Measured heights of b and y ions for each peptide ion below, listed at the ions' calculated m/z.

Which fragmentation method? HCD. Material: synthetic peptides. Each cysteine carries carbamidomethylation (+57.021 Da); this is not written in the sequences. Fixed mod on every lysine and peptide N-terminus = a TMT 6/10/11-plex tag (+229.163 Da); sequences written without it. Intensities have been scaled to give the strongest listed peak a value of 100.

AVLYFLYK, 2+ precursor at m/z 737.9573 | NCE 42
[301.207, 99] "b1", [376.276, 61] "y1", [400.276, 100] "b2", [513.360, 79] "b3", [539.339, 46] "y2"
[652.423, 29] "y3", [676.423, 60] "b4", [799.492, 31] "y4", [823.492, 33] "b5", [936.576, 11] "b6"
[962.555, 15] "y5", [1075.639, 9] "y6", [1174.707, 5] "y7"

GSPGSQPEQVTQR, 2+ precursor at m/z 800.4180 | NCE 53
[175.119, 76] "y1", [287.192, 84] "b1", [303.178, 19] "y2", [374.224, 100] "b2", [404.225, 13] "y3"
[471.276, 2] "b3", [503.294, 9] "y4", [528.298, 47] "b4", [615.330, 44] "b5", [631.352, 14] "y5"
[743.389, 48] "b6", [760.395, 2] "y6", [840.441, 3] "b7", [857.448, 11] "y7", [969.484, 4] "b8"
[1129.560, 2] "y10"

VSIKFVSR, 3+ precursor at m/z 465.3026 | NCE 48
[175.119, 100] "y1", [262.151, 23] "y2", [329.239, 41] "b1", [361.219, 13] "y3", [416.271, 64] "b2"
[433.276, 3] "y5(2+)", [443.810, 94] "b4(2+)", [489.819, 2] "y6(2+)", [508.288, 17] "y4", [517.344, 16] "b5(2+)"
[529.355, 21] "b3", [533.335, 13] "y7(2+)", [865.546, 2] "y5", [1065.662, 7] "y7"

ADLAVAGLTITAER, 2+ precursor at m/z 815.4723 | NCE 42
[175.119, 46] "y1", [301.207, 18] "b1", [304.162, 4] "y2", [375.199, 7] "y3", [416.234, 100] "b2"
[476.246, 8] "y4", [529.318, 31] "b3", [589.330, 4] "y5", [600.355, 56] "b4", [690.378, 4] "y6"
[699.424, 31] "b5", [770.461, 16] "b6", [803.462, 2] "y7", [827.482, 28] "b7", [860.484, 9] "y8"
[931.521, 12] "y9", [940.567, 8] "b8", [1030.589, 8] "y10", [1041.614, 6] "b9", [1101.626, 10] "y11"
[1214.710, 16] "y12", [1329.737, 5] "y13", [1455.826, 2] "b13"

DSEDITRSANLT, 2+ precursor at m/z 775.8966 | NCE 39
[120.066, 3] "y1", [233.150, 4] "y2", [345.197, 44] "b1", [432.229, 10] "b2", [523.769, 14] "b7(2+)"
[560.286, 1] "y10(2+)", [561.272, 16] "b3", [567.285, 3] "b8(2+)", [602.804, 3] "b9(2+)", [659.825, 24] "b10(2+)"
[661.363, 7] "y6", [676.299, 100] "b4", [716.367, 6] "b11(2+)", [762.410, 4] "y7", [789.383, 32] "b5"
[875.495, 24] "y8", [890.430, 9] "b6", [990.521, 5] "y9", [1119.564, 2] "y10", [1206.596, 17] "y11"

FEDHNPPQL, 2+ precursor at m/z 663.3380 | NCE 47
[132.102, 3] "y1", [260.160, 9] "y2", [357.213, 32] "y3", [377.239, 17] "b1", [379.687, 21] "b4(2+)"
[436.709, 12] "b5(2+)", [454.266, 20] "y4", [485.235, 2] "b6(2+)", [506.281, 19] "b2", [621.308, 100] "b3"
[758.367, 8] "b4", [872.410, 3] "b5"